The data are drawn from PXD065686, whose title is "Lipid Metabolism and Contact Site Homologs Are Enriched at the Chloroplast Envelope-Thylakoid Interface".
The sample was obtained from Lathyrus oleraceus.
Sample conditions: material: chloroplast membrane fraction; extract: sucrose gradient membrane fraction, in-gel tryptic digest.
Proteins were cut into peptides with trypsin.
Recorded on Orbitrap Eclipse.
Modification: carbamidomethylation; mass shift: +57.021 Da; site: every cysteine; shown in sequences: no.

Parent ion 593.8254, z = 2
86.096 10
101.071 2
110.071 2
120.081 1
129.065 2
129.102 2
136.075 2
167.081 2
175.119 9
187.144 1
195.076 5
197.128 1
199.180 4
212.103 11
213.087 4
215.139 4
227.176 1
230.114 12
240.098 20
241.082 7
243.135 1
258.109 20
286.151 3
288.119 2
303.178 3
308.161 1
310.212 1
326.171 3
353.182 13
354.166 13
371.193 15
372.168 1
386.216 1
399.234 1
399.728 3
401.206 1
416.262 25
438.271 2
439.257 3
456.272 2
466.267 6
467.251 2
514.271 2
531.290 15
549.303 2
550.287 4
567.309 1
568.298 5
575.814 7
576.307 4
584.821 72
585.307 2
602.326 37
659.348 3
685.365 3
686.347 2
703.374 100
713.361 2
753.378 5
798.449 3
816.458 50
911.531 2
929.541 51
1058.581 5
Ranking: {"QELLTADLQR": 0.99}
Formula: C50H87N15O18; Calculated mass: 1185.6354 Da; Precursor error: +0.8 ppm; Cleavages seen: 9 of 9; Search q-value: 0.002; Protein: PsbP domain-containing protein 2 (KIW84_051923, A0A9D5ABA6); Location: 76-85; Organism: Pisum sativum; Precursor neutral mass: 1185.636 Da; Peptide ends: one end was not made by the enzyme; Order taken from the database: none
Assigned peaks:
86.096 10 imm L/I
101.071 2 a(1)
110.071 2 ?
120.081 1 ?
129.065 2 ?
129.102 2 ?
136.075 2 ?
167.081 2 ?
175.119 9 y(1)
187.144 1 LT-CO internal
195.076 5 ?
197.128 1 LT-H2O internal
199.180 4 LL-CO internal
212.103 11 ?
213.087 4 ?
215.139 4 LT internal
227.176 1 LL internal
230.114 12 a(2)
240.098 20 b(2)-H2O
241.082 7 b(2)-NH3
243.135 1 EL internal
258.109 20 b(2)
286.151 3 y(2)-NH3
288.119 2 TAD internal
303.178 3 y(2)
308.161 1 ?
310.212 1 ?
326.171 3 ?
353.182 13 b(3)-H2O
354.166 13 b(3)-NH3
371.193 15 b(3)
372.168 1 ?
386.216 1 ?
399.234 1 y(3)-NH3
399.728 3 y(7)-H2O++
401.206 1 LTAD internal
416.262 25 y(3)
438.271 2 ?
439.257 3 ?
456.272 2 y(8)-H2O++
466.267 6 b(4)-H2O
467.251 2 b(4)-NH3
514.271 2 ?
531.290 15 y(4)
549.303 2 ?
550.287 4 ?
567.309 1 b(5)-H2O
568.298 5 b(5)-NH3
575.814 7 ?
576.307 4 ?
584.821 72 precursor-H2O++
585.307 2 precursor-NH3++
602.326 37 y(5)
659.348 3 ?
685.365 3 y(6)-H2O
686.347 2 y(6)-NH3
703.374 100 y(6)
713.361 2 ?
753.378 5 b(7)-H2O
798.449 3 y(7)-H2O
816.458 50 y(7)
911.531 2 y(8)-H2O
929.541 51 y(8)
1058.581 5 y(9)